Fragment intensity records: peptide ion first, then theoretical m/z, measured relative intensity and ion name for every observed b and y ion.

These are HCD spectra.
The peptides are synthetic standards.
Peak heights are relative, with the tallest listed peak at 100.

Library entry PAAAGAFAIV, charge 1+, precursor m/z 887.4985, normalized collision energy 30
169.097 : 13 (b2)
231.170 : 3 (y2)
240.134 : 45 (b3)
311.171 : 41 (b4)
368.193 : 38 (b5)
439.230 : 89 (b6)
586.298 : 72 (b7)
648.372 : 1 (y7)
657.336 : 100 (b8)
770.420 : 26 (b9)

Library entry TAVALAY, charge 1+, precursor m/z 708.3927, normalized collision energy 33
173.092 : 43 (b2)
182.081 : 12 (y1)
253.118 : 28 (y2)
272.160 : 100 (b3)
343.198 : 95 (b4)
366.202 : 5 (y3)
456.282 : 25 (b5)
527.319 : 7 (b6)

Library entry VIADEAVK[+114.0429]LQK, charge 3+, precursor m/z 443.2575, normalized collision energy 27
147.113 : 28 (y1)
213.160 : 41 (b2)
275.171 : 19 (y2)
284.197 : 4 (b3)
315.700 : 5 (y4++)
365.235 : 8 (y5++)
388.255 : 40 (y3)
399.224 : 5 (b4)
400.753 : 5 (y6++)
465.274 : 9 (y7++)
522.788 : 16 (y8++)
528.266 : 11 (b5)
558.306 : 45 (y9++)
599.304 : 16 (b6)
614.848 : 14 (y10++)
630.393 : 100 (y4)
698.372 : 3 (b7)
729.462 : 54 (y5)
800.499 : 46 (y6)
929.541 : 21 (y7)
940.510 : 1 (b8)
1044.568 : 15 (y8)
1115.605 : 7 (y9)

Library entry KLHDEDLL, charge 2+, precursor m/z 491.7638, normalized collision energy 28
132.102 : 67 (y1)
242.186 : 4 (b2)
245.186 : 19 (y2)
312.161 : 2 (b5++)
360.213 : 2 (y3)
369.674 : 78 (b6++)
379.245 : 13 (b3)
426.217 : 94 (b7++)
494.272 : 12 (b4)
623.315 : 9 (b5)
738.342 : 100 (b6)
741.341 : 6 (y6)
851.426 : 90 (b7)
854.425 : 2 (y7)

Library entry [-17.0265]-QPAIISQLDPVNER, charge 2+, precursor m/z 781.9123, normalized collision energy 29
175.119 : 6 (y1)
209.092 : 2 (b2)
304.162 : 7 (y2)
393.213 : 84 (b4)
418.204 : 10 (y3)
506.297 : 39 (b5)
593.329 : 7 (b6)
614.326 : 95 (y5)
721.388 : 2 (b7)
729.353 : 40 (y6)
834.472 : 8 (b8)
842.437 : 28 (y7)
970.495 : 19 (y8)
1057.527 : 100 (y9)
1170.611 : 38 (y10)

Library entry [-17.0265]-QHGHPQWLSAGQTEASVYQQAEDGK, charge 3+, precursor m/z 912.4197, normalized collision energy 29
147.113 : 15 (y1)
204.134 : 25 (y2)
249.098 : 10 (b2)
319.161 : 24 (y3)
427.688 : 19 (b7++)
443.179 : 43 (b4)
448.204 : 15 (y4)
484.230 : 14 (b8++)
519.241 : 53 (y5)
527.746 : 17 (b9++)
563.265 : 7 (b10++)
591.776 : 14 (b11++)
647.299 : 36 (y6)
655.805 : 25 (b12++)
668.290 : 32 (b6)
706.329 : 22 (b13++)
770.850 : 28 (b14++)
775.358 : 32 (y7)
806.369 : 12 (b15++)
841.387 : 16 (y16++)
854.369 : 42 (b7)
938.421 : 100 (y8)
967.453 : 64 (b8)
1037.490 : 41 (y9)
1054.485 : 16 (b9)
1124.522 : 60 (y10)
1125.522 : 47 (b10)
1182.544 : 27 (b11)
1195.559 : 40 (y11)
1310.603 : 25 (b12)
1324.602 : 21 (y12)
1425.649 : 16 (y13)

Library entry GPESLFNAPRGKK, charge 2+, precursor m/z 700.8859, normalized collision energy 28
147.113 : 16 (y1)
155.081 : 14 (b2)
284.124 : 12 (b3)
371.156 : 12 (b4)
559.327 : 42 (y10++)
585.383 : 53 (y5)
627.833 : 35 (b12++)
656.420 : 21 (y6)
770.463 : 79 (y7)
917.532 : 100 (y8)
1030.616 : 19 (y9)
1117.648 : 22 (y10)
1254.659 : 13 (b12)

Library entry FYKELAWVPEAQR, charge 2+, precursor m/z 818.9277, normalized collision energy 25
175.119 : 4 (y1)
303.178 : 2 (y2)
311.139 : 5 (b2)
374.215 : 6 (y3)
439.234 : 10 (b3)
503.257 : 1 (y4)
568.277 : 27 (b4)
600.310 : 100 (y5)
663.862 : 52 (y11++)
681.361 : 32 (b5)
699.378 : 48 (y6)
745.394 : 6 (y12++)
752.398 : 42 (b6)
885.458 : 78 (y7)
938.477 : 26 (b7)
956.495 : 66 (y8)
1037.546 : 46 (b8)
1069.579 : 33 (y9)
1198.621 : 31 (y10)
1263.641 : 2 (b10)
1326.716 : 4 (y11)
1462.737 : 2 (b12)

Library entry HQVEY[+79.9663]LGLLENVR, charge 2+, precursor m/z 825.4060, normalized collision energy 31
175.119 : 29 (y1)
266.125 : 86 (b2)
365.193 : 20 (b3)
388.230 : 20 (y3)
494.236 : 9 (b4)
517.273 : 18 (y4)
630.357 : 23 (y5)
737.265 : 15 (b5)
743.441 : 12 (y6)
756.877 : 6 (y12++)
800.462 : 54 (y7)
850.349 : 7 (b6)
907.371 : 5 (b7)
913.547 : 30 (y8)
1133.539 : 5 (b9)
1156.576 : 22 (y9)
1285.619 : 42 (y10)
1384.687 : 100 (y11)

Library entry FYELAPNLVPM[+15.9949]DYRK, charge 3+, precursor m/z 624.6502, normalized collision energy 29
147.113 : 2 (y1)
311.139 : 30 (b2)
413.200 : 22 (y6++)
440.182 : 18 (b3)
462.734 : 2 (y7++)
466.277 : 14 (y3)
553.266 : 4 (b4)
576.298 : 2 (y9++)
581.304 : 3 (y4)
624.824 : 72 (y10++)
660.342 : 23 (y11++)
716.884 : 9 (y12++)
721.356 : 2 (b6)
728.340 : 2 (y5)
781.406 : 16 (y13++)
825.392 : 100 (y6)
835.398 : 9 (b7)
862.937 : 4 (y14++)
924.461 : 11 (y7)
948.483 : 5 (b8)
1037.545 : 4 (y8)
1151.588 : 3 (y9)
1248.641 : 7 (y10)